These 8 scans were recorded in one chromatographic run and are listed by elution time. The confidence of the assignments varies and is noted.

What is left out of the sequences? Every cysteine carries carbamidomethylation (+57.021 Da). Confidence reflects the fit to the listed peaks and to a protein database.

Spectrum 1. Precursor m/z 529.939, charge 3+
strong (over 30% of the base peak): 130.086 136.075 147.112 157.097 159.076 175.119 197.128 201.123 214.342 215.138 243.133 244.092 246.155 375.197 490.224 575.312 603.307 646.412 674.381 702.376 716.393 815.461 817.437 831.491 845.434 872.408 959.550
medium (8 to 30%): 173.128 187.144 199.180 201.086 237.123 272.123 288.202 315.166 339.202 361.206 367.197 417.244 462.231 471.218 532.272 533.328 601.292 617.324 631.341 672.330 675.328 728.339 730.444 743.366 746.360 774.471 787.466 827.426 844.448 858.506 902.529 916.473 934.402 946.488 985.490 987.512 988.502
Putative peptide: ASADKQAAELIDQ(+0.98)AR
Estimated confidence: almost certain, 99%
Also possible: none
Formula: C65H110N20O26
Theoretical neutral mass: 1586.7900 Da
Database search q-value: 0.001
Precursor neutral mass: 1586.795 Da
Ions assigned:
mz,ion
490.224,y4
175.119,y1
603.307,y5
716.393,y6
246.155,y2
375.197,y3
872.408,b9
159.076,b2
845.434,y7
237.123,b5++
672.330,b7
272.123,int. AAE
987.512,y9
916.473,y8
827.426,y7-H2O
601.292,b6
743.366,b8
985.490,b10
315.166,int. ADK

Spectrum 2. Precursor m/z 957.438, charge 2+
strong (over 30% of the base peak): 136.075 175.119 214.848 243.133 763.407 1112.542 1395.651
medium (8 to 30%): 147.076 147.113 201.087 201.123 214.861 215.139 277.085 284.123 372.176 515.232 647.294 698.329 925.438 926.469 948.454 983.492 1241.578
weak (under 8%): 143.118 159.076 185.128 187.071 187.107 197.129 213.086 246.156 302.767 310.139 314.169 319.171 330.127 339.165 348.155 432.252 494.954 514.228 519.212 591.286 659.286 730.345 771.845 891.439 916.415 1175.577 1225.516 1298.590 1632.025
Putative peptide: no confident match
Precursor neutral mass: 1912.861 Da

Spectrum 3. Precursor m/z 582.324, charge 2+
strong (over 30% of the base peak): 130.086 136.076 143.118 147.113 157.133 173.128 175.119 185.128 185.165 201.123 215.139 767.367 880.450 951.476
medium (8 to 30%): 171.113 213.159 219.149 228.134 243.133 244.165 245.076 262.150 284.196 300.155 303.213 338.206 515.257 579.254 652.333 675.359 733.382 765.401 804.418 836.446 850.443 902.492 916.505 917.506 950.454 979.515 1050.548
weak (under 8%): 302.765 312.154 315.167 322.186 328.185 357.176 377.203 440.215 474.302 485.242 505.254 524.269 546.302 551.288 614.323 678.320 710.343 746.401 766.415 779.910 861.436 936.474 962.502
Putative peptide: LAVSRNW(+3.99)ASR
Estimated confidence: about even, 50%
Also possible: VIALSGVYDAR (less likely, 10%)
Precursor neutral mass: 1162.633 Da
Ions assigned (best match):
mz,ion
175.119,y1
157.133,a2
880.450,y7
185.128,b2
902.492,b8
284.196,b3
262.150,y2
979.515,y8
1050.548,y9
505.254,y4-H2O

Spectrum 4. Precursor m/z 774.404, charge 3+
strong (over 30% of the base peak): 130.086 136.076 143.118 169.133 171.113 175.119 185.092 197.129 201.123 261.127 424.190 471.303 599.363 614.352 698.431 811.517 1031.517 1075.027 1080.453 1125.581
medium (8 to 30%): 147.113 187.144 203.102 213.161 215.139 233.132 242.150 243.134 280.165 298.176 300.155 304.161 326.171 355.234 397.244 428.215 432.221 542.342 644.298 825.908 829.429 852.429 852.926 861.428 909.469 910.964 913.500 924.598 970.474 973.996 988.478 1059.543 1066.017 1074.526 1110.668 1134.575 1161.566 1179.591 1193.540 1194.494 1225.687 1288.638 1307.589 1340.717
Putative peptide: TTPSIVAYMEDGEILVGAPAKR as its M+3 isotope
Estimated confidence: highly likely, 90%
Also possible: none
Formula: C102H168N26O33S
Theoretical neutral mass: 2317.1988 Da
Precursor neutral mass: 2320.190 Da (M+3 peak)
Ions assigned:
mz,ion
599.363,y6
175.119,y1
136.076,immonium Y
698.431,y7
811.517,y8
471.303,y4
185.092,b2-H2O
298.176,int. PSI
280.165,int. PSI-H2O
397.244,int. PSIV
1110.668,y11
203.102,b2
1225.687,y12
924.598,y9
542.342,y5
300.155,b3

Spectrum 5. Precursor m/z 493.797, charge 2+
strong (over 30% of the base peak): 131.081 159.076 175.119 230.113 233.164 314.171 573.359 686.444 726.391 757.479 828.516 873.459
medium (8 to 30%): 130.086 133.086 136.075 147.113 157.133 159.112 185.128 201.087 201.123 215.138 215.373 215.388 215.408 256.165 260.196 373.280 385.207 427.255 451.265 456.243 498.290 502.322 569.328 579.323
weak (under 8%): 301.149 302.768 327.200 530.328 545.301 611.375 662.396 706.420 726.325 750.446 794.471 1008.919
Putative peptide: unassigned
Precursor neutral mass: 985.579 Da

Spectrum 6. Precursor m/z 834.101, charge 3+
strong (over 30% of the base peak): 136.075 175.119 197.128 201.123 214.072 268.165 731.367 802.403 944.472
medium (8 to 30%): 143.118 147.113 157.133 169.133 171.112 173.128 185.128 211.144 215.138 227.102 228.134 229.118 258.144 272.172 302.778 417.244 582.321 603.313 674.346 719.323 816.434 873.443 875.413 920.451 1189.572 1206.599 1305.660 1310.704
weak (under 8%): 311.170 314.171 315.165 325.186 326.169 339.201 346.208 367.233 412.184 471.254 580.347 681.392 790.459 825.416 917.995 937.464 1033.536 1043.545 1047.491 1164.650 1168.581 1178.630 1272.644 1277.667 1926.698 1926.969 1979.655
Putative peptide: AIEEEFGVTAAAPVAVAAAGAADAGAAK as its M+1 isotope
Estimated confidence: almost certain, 99%
Also possible: none
Formula: C109H175N29O38
Theoretical neutral mass: 2498.2653 Da
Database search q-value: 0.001
Precursor neutral mass: 2499.281 Da (M+1 peak)
Ions assigned:
mz,ion
731.367,y9
201.123,y2-NH3
802.403,y10
268.165,int. APV
944.472,y12
873.443,y11
157.133,a2
185.128,b2
417.244,y5
147.113,y1
258.144,int. GVT
1189.572,b12
603.313,y7
875.413,b8
719.323,b6
1310.704,y16
674.346,y8
346.208,y4
1047.491,b10
314.171,b3
311.170,int. AAAP
339.201,int. AAPV
367.233,int. PVAV
315.165,int. TAAA
1043.545,y13

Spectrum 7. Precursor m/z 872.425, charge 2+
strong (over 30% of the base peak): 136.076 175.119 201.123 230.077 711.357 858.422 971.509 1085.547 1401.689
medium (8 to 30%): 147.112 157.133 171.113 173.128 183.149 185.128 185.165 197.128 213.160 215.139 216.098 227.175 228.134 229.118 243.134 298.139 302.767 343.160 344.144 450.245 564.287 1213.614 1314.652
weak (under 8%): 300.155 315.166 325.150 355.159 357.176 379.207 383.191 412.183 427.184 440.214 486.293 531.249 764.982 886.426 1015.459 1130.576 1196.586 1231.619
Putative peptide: N(+0.98)NISTQNLFFNAGFR
Estimated confidence: about even, 50%
Also possible: NN(+0.98)ISTQNLFFNAGFR (about even, 50%)
Precursor neutral mass: 1742.835 Da
Ions assigned (best match):
mz,ion
230.077,b2
175.119,y1
858.422,y7
1401.689,y12
1085.547,y9
711.357,y6
201.123,int. IS
971.509,y8
343.160,b3
1213.614,y10
1314.652,y11
173.128,int. IS-CO
450.245,y4
564.287,y5
228.134,int. NI
315.166,a3
1196.586,y10-NH3
886.426,b8
379.207,y3
325.150,b3-H2O
412.183,b4-H2O

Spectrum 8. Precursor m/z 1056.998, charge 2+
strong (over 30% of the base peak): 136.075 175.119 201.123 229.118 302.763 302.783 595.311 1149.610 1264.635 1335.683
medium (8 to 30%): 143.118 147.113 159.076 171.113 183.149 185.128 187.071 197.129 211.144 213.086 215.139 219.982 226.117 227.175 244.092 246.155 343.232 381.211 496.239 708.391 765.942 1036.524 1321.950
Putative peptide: DADQM(+15.99)SIADIEQAIVDYAK as its M+1 isotope
Estimated confidence: almost certain, 99%
Also possible: none
Formula: C89H142N22O35S
Theoretical neutral mass: 2110.9729 Da
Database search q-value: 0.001
Precursor neutral mass: 2111.981 Da (M+1 peak)
Ions assigned:
mz,ion
1335.683,y12
201.123,y2-NH3
1149.610,y10
595.311,y5
136.075,immonium Y
229.118,int. DI
1264.635,y11
1036.524,y9
496.239,y4
159.076,a2
185.128,int. IA
187.071,b2
147.113,y1
244.092,int. DQ
381.211,y3
708.391,y6

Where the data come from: The enzyme used for digestion was trypsin. Measured on Q Exactive.